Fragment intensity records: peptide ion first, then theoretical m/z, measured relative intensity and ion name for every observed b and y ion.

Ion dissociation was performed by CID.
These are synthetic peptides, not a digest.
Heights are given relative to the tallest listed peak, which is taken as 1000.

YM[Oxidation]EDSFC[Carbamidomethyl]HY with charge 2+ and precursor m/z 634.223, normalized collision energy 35
182.081 [2] = y1+
311.106 [239] = b2+
319.140 [73] = y2+
440.149 [91] = b3+
479.171 [136] = y3+
479.174 [136] = y7++
543.686 [211] = b8++
552.692 [218] = y8++
555.176 [112] = b4+
626.239 [179] = y4+
642.208 [14] = b5+
713.271 [223] = y5+
789.276 [35] = b6+
828.298 [245] = y6+
949.307 [32] = b7+
957.341 [1000] = y7+
1086.366 [20] = b8+
1104.376 [51] = y8+

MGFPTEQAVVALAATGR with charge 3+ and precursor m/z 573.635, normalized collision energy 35
167.098 [3] = y3++
175.119 [42] = y1+
189.069 [13] = b2+
232.140 [253] = y2+
238.135 [14] = y5++
294.677 [43] = y6++
330.195 [60] = y7++
333.188 [395] = y3+
336.138 [142] = b3+
404.225 [1000] = y4+
429.264 [38] = y9++
433.190 [32] = b4+
475.262 [768] = y5+
528.812 [225] = y11++
588.346 [295] = y6+
593.333 [74] = y12++
643.857 [45] = y13++
659.383 [467] = y7+
692.383 [71] = y14++
758.452 [112] = y8+
765.917 [26] = y15++
794.428 [98] = y16++
857.520 [11] = y9+
862.376 [22] = b8+
928.557 [17] = y10+
961.445 [63] = b9+
1056.616 [3] = y11+
1060.513 [45] = b10+
1131.550 [63] = b11+

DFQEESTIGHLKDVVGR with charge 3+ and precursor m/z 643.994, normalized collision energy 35
232.140 [9] = y2+
263.103 [74] = b2+
331.209 [17] = y3+
391.161 [54] = b3+
393.745 [39] = y7++
430.277 [53] = y4+
462.275 [82] = y8++
490.785 [278] = y9++
520.204 [81] = b4+
545.304 [82] = y5+
547.327 [146] = y10++
572.749 [51] = b10++
597.851 [196] = y11++
629.291 [227] = b11++
641.367 [1] = y12++
649.246 [15] = b5+
673.399 [91] = y6+
693.338 [33] = b12++
705.889 [274] = y13++
736.278 [27] = b6+
750.852 [65] = b13++
770.410 [1000] = y14++
786.483 [125] = y7+
800.386 [56] = b14++
834.439 [601] = y15++
837.326 [42] = b7+
878.431 [31] = b16++
907.973 [38] = y16++
923.542 [29] = y8+
950.410 [7] = b8+
980.564 [20] = y9+
1007.432 [5] = b9+
1093.648 [8] = y10+
1144.491 [10] = b10+
1257.575 [7] = b11+
1281.727 [3] = y12+
1410.770 [3] = y13+

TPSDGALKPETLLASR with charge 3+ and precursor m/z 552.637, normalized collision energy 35
167.098 [1] = y3++
175.119 [17] = y1+
199.108 [160] = b2+
262.151 [37] = y2+
280.182 [8] = y5++
286.140 [26] = b3+
333.188 [204] = y3+
385.706 [8] = b8++
395.227 [4] = y7++
401.167 [106] = b4+
434.232 [5] = b9++
443.753 [6] = y8++
446.272 [326] = y4+
458.188 [22] = b5+
507.801 [218] = y9++
529.225 [50] = b6+
559.356 [100] = y5+
564.343 [69] = y10++
599.861 [64] = y11++
605.819 [38] = b12++
628.372 [443] = y12++
642.309 [138] = b7+
660.404 [213] = y6+
662.361 [27] = b13++
685.886 [269] = y13++
697.880 [6] = b14++
729.402 [1000] = y14++
741.396 [6] = b15++
770.404 [140] = b8+
777.928 [261] = y15++
789.446 [54] = y7+
867.457 [4] = b9+
886.499 [427] = y8+
996.500 [15] = b10+
1014.594 [23] = y9+
1097.547 [9] = b11+
1127.678 [5] = y10+
1198.715 [1] = y11+
1210.631 [6] = b12+
1255.737 [1] = y12+

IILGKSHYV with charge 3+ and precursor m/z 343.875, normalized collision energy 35
118.086 [3] = y1+
209.608 [1] = y3++
227.175 [124] = b2+
253.124 [2] = y4++
263.192 [3] = b5++
281.150 [21] = y2+
317.171 [4] = y5++
375.237 [8] = b7++
397.281 [1] = b4+
402.224 [1000] = y7++
418.208 [1] = y3+
456.769 [18] = b8++
458.766 [264] = y8++
505.241 [7] = y4+
525.376 [1] = b5+
612.408 [1] = b6+
633.336 [2] = y5+
690.357 [11] = y6+
749.467 [1] = b7+
803.441 [1] = y7+

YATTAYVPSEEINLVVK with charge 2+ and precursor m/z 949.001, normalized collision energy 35
336.155 [8] = b3+
345.250 [8] = y3+
437.203 [4] = b4+
458.334 [4] = y4+
472.277 [24] = y8++
508.240 [27] = b5+
515.793 [1] = y9++
564.319 [7] = y10++
572.377 [11] = y5+
613.853 [2] = y11++
671.304 [45] = b6+
685.461 [7] = y6+
730.903 [1] = y13++
770.372 [135] = b7+
781.427 [8] = y14++
814.503 [15] = y7+
831.951 [8] = y15++
867.425 [5] = b8+
867.470 [5] = y16++
943.546 [1] = y8+
1030.578 [14] = y9+
1083.499 [6] = b10+
1127.631 [1000] = y10+
1212.542 [3] = b11+
1226.699 [209] = y11+
1325.626 [5] = b12+
1389.762 [178] = y12+
1439.669 [3] = b13+
1460.800 [25] = y13+
1552.753 [9] = b14+
1561.847 [6] = y14+
1651.821 [8] = b15+
1662.895 [1] = y15+
1733.932 [2] = y16+
1750.890 [4] = b16+

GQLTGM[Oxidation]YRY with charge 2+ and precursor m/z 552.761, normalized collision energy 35
182.081 [90] = y1+
186.087 [367] = b2+
299.171 [276] = b3+
324.644 [4] = y4++
338.182 [121] = y2+
353.155 [250] = y5++
400.219 [215] = b4+
403.679 [10] = y6++
457.241 [25] = b5+
460.221 [476] = y7++
462.224 [375] = b8++
501.246 [142] = y3+
524.250 [35] = y8++
604.276 [53] = b6+
648.281 [69] = y4+
705.302 [601] = y5+
767.339 [47] = b7+
806.350 [1000] = y6+
919.434 [609] = y7+
923.440 [125] = b8+

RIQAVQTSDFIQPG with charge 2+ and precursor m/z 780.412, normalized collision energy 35
270.192 [4] = b2+
301.151 [50] = y3+
398.251 [24] = b3+
399.235 [7] = b7++
414.235 [13] = y4+
469.288 [20] = b4+
500.265 [24] = b9++
561.303 [15] = y5+
568.357 [160] = b5+
573.799 [258] = b10++
630.341 [520] = b11++
676.330 [64] = y6+
694.370 [1000] = b12++
696.415 [112] = b6+
742.896 [70] = b13++
763.362 [37] = y7+
797.463 [49] = b7+
864.410 [28] = y8+
884.495 [42] = b8+
992.468 [61] = y9+
999.522 [94] = b9+
1091.537 [9] = y10+
1146.590 [185] = b10+
1162.574 [6] = y11+
1259.674 [346] = b11+
1290.632 [5] = y12+
1387.733 [993] = b12+

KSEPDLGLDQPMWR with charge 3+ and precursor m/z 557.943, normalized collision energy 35
173.092 [5] = b3++
175.119 [62] = y1+
181.103 [3] = y2++
216.134 [7] = b2+
246.623 [8] = y3++
279.132 [5] = b5++
295.149 [325] = y4++
335.674 [13] = b6++
345.177 [105] = b3+
359.179 [63] = y5++
361.198 [101] = y2+
364.185 [38] = b7++
416.692 [130] = y6++
420.727 [228] = b8++
442.230 [31] = b4+
473.234 [65] = y7++
478.240 [281] = b9++
492.239 [107] = y3+
501.745 [94] = y8++
542.269 [427] = b10++
558.287 [2] = y9++
589.292 [1000] = y4+
656.316 [124] = b12++
664.327 [88] = y11++
670.341 [148] = b6+
717.350 [181] = y5+
727.362 [233] = b7+
749.356 [207] = b13++
772.364 [40] = y13++
832.377 [188] = y6+
840.446 [254] = b8+
945.461 [12] = y7+
955.473 [76] = b9+
1002.483 [12] = y8+
1083.532 [120] = b10+
1311.625 [1] = b12+

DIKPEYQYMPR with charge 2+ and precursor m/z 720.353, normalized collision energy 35
229.118 [1] = b2+
272.172 [15] = y2+
292.158 [1] = b5++
357.213 [9] = b3+
403.212 [13] = y3+
429.202 [1] = y6++
454.266 [4] = b4+
493.724 [1] = y7++
519.251 [1] = b8++
542.250 [80] = y8++
566.276 [23] = y4+
583.309 [12] = b5+
606.298 [418] = y9++
633.297 [3] = b10++
662.840 [432] = y10++
694.334 [22] = y5+
746.372 [9] = b6+
857.397 [52] = y6+
874.430 [6] = b7+
986.440 [26] = y7+
1037.494 [12] = b8+
1083.493 [1000] = y8+
1168.534 [22] = b9+
1211.588 [15] = y9+
1265.587 [2] = b10+